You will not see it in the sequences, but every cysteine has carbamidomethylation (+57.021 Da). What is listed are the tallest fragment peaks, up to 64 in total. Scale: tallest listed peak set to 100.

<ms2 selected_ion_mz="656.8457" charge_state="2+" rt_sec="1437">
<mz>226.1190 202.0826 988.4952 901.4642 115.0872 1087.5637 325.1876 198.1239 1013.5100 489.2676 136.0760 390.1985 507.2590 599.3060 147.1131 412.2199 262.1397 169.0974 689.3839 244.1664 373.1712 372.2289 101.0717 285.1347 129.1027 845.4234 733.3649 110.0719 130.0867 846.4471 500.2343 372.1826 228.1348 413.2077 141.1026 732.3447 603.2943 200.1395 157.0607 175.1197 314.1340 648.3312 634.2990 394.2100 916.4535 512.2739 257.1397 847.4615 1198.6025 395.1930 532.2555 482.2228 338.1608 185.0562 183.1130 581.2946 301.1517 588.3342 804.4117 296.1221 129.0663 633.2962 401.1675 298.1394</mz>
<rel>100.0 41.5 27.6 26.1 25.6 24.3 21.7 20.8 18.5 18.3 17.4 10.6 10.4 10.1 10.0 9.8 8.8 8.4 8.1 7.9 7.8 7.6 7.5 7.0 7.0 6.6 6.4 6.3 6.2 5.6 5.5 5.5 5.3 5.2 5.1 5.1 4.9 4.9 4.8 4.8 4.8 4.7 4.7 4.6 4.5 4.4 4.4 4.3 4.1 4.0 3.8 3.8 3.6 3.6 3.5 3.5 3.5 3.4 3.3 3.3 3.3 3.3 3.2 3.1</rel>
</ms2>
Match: PQVSPDTVVQDK
Probability correct: 99%
Precursor mass error: +7.5 ppm | Bond coverage: 10 of 11 | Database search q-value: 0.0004 | Precursor neutral mass: 1311.677 Da | Residues the ladder does not order: P1-Q2
Annotation: imm Q (101.0717) | y1-18 (129.1027) | y1-17 (130.0867) | y1 (147.1131) | a2 (198.1239) | int QV-28 (200.1395) | b2 (226.1190) | int QV (228.1348) | y2 (262.1397) | int PDT-18 (296.1221) | int PDT (314.1340) | b3 (325.1876) | y3-17 (373.1712) | y3 (390.1985) | b4-18 (394.2100) | b4-17 (395.1930) | int SPDT (401.1675) | b4 (412.2199) | y4 (489.2676) | int PDTVV (512.2739) | y5 (588.3342) | y11-18^2+ (599.3060) | p-17^2+ (648.3312) | y6 (689.3839) | y7 (804.4117) | y8 (901.4642) | y9 (988.4952) | y10 (1087.5637) | y11-17 (1198.6025)

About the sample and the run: The peptides come from proteins digested with trypsin. The technique used to fragment the peptides was HCD.